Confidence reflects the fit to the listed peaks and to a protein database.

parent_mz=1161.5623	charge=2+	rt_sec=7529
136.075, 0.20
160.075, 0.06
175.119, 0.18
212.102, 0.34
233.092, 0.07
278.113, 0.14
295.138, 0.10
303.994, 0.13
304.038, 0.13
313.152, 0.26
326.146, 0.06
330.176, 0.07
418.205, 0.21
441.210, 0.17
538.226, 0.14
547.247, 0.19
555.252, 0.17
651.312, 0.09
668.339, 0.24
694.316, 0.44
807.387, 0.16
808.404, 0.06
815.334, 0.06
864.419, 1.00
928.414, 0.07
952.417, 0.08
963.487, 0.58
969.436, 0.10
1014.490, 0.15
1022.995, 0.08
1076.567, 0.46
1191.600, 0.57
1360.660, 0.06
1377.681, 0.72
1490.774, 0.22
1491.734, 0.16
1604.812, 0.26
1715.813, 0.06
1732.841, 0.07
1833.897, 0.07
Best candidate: YNPNTQNLWDIVGLFENER - very strong
Chemical formula: C104H152N28O33; Theoretical neutral mass: 2321.1077 Da; Precursor mass error: +1.0 ppm; Intensity explained: 87%; Cleavages seen: 15 of 18; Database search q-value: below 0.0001
Matched peaks: 136.075 is immonium Y; 175.119 is y1; 212.102 is int NP; 278.113 is b2; 295.138 is int PNT-H2O; 313.152 is int PNT; 326.146 is int NPN; 418.205 is y3; 441.210 is int PNTQ; 547.247 is y4; 555.252 is int PNTQN; 668.339 is int PNTQNL; 694.316 is y5; 807.387 is y6; 815.334 is b7-NH3; 864.419 is y7; 928.414 is b8-NH3; 963.487 is y8; 1014.490 is y17-NH3++; 1022.995 is y17++; 1076.567 is y9; 1191.600 is y10; 1360.660 is y11-NH3; 1377.681 is y11; 1490.774 is y12; 1604.812 is y13; 1715.813 is y14-NH3; 1732.841 is y14; 1833.897 is y15

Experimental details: Origin (species): Helicobacter cinaedi CCUG 18818 = ATCC BAA-847. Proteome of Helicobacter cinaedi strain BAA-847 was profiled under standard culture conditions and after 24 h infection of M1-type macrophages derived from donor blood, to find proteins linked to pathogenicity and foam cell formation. Conditions of this sample: strain: ATCC BAA-847. The proteins had been digested by trypsin. Which instrument? Q Exactive HF.